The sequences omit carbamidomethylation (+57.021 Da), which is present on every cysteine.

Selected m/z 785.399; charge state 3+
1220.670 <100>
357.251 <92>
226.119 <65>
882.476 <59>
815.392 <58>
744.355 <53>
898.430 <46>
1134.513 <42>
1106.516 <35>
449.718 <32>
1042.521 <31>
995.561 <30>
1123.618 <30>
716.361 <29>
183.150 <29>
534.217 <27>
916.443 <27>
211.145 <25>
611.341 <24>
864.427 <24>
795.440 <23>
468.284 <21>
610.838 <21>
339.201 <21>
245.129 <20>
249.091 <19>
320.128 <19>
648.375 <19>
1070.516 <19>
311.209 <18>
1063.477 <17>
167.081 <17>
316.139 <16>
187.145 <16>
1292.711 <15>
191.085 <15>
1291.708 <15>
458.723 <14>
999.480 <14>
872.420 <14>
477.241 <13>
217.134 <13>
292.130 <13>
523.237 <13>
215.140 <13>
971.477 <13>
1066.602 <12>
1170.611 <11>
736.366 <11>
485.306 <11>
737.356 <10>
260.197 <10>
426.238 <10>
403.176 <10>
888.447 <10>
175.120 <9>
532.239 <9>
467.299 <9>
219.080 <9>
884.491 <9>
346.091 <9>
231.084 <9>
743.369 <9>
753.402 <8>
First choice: MRDMPIATM(ox)APGALSFYQPLK
How sure: very strong, 99%
PTMs: oxidation on M9; Monoisotopic mass: 2353.1633 Da; Cleavages seen: 17 of 20; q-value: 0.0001
Fragment matches: 260.197 = y2; 357.251 = y3; 485.306 = y4; 648.375 = y5; 795.440 = y6; 882.476 = y7; 995.561 = y8; 1066.602 = y9; 1123.618 = y10; 1220.670 = y11; 610.838 = y11++; 1291.708 = y12; 403.176 = b3; 534.217 = b4; 316.139 = b5++; 744.355 = b6; 815.392 = b7; 916.443 = b8; 458.723 = b8++; 1063.477 = b9; 532.239 = b9++; 1134.513 = b10; 467.299 = y4-H2O; 468.284 = y4-NH3; 898.430 = b8-H2O; 449.718 = b8-H2O++; 999.480 = b9-CH4SO; 523.237 = b9-H2O++; 1070.516 = b10-CH4SO; 716.361 = a6; 888.447 = a8; 1106.516 = a10; 183.150 = int PI-CO; 191.085 = int M(ox)A-CO; 211.145 = int PI; 219.080 = int M(ox)A; 226.119 = int QP; 249.091 = int TM(ox); 292.130 = int YQ; 320.128 = int ATM(ox); 339.201 = int QPL; 426.238 = int PGALS; 611.341 = y11++ M+1; 1292.711 = y12 M+1

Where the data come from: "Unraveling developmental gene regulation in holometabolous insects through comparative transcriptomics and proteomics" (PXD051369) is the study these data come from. This sample is of Bombyx mori origin. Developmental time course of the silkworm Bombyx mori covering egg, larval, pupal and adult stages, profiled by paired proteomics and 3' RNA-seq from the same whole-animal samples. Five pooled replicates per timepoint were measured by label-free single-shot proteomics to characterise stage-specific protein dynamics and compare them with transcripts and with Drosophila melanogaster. Peptides were generated by digestion with trypsin. Acquisition details: instrument Orbitrap Exploris 480, fragmentation HCD.